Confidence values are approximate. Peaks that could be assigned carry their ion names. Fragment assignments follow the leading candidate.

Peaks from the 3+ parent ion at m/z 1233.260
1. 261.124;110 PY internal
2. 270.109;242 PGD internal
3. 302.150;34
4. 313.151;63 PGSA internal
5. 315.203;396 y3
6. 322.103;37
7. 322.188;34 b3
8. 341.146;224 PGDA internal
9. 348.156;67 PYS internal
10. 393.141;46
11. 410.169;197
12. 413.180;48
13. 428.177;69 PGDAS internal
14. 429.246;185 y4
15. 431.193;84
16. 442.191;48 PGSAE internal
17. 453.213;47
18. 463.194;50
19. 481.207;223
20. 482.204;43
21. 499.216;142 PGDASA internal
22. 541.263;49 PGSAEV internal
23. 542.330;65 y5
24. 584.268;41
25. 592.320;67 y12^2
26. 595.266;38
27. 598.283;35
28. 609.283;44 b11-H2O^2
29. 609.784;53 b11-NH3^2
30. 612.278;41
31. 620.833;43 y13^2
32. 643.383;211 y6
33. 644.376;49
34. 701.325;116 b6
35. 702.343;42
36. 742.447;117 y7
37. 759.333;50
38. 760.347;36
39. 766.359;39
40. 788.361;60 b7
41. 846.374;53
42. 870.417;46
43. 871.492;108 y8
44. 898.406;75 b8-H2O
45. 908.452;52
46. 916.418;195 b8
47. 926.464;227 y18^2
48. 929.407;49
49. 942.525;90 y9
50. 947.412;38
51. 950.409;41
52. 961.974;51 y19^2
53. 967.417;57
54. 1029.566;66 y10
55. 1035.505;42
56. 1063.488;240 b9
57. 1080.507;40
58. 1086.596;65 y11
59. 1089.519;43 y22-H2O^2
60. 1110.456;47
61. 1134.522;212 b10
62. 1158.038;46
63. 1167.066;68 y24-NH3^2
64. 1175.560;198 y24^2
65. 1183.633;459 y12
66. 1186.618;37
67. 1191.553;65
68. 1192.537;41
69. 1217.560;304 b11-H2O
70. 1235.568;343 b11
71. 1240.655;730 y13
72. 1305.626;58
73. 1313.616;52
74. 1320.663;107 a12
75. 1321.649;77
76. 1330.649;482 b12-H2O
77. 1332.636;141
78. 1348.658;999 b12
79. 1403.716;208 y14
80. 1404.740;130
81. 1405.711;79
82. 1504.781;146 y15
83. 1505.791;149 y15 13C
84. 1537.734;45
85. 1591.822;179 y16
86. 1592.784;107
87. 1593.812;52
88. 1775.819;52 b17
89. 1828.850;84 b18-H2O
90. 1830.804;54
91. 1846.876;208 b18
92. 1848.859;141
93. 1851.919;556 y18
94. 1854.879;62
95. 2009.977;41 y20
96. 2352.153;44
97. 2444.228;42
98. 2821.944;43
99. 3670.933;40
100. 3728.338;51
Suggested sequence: HIASYESQFATLPGDASAPYSTYGPGSAEVTLNPAK (confidence 0.99)
PTMs: none; Formula: C165H245N41O56; Calculated mass: 3696.7584 Da; Intensity explained: 75%; Bonds covered: 25 of 35; Species: Gibberella zeae; Neutral mass: 3696.758 Da; Order not fixed by the main ion series: H1-A3, S4-E6, P13-A16, P19-Y20, P34-K36

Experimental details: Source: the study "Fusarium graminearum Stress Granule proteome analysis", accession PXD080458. The sample was prepared from Fusarium graminearum. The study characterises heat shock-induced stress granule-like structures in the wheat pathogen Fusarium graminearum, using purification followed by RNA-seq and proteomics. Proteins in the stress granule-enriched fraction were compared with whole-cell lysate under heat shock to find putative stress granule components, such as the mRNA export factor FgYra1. Sample conditions: extract: stress granule-enriched fraction. Proteins were proteolysed with trypsin. Instrument: Q Exactive.